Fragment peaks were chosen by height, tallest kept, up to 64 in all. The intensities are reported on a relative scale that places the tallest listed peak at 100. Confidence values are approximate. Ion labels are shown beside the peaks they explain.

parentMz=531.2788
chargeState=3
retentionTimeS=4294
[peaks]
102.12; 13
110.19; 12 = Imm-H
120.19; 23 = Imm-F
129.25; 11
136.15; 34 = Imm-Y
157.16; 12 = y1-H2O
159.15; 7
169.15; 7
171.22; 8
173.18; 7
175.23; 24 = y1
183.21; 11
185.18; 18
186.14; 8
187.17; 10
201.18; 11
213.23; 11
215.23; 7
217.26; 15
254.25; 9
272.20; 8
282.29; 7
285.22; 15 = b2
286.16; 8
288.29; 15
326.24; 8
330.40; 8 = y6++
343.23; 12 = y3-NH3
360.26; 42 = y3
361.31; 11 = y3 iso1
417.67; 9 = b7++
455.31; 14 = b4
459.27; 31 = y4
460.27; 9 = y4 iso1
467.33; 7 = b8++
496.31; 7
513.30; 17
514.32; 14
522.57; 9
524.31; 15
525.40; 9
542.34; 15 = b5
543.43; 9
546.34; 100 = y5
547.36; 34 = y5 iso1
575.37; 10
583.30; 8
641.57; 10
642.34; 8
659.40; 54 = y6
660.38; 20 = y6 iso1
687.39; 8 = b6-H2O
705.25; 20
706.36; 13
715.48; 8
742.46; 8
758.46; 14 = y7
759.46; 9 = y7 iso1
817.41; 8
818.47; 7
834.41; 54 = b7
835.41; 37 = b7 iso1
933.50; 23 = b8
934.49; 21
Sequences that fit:
- HFGISYEVLSVGQR	0.99
PTMs: none
Molecular formula: C72H110N20O21
Error: -0.5 ppm
Matched intensity: 61%
Backbone bonds with an ion: 9 of 13
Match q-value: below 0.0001
Taxon: Salmonella phage
Observed mass: 1590.815 Da

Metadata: Species of origin: Salmonella phage SPN3US. Sample details: material: cells; medium: M9CA medium with glucose. Enzyme used for proteolysis: trypsin. Instrument of acquisition: Orbitrap Fusion Lumos. Fragment tolerance: 0.5 m/z.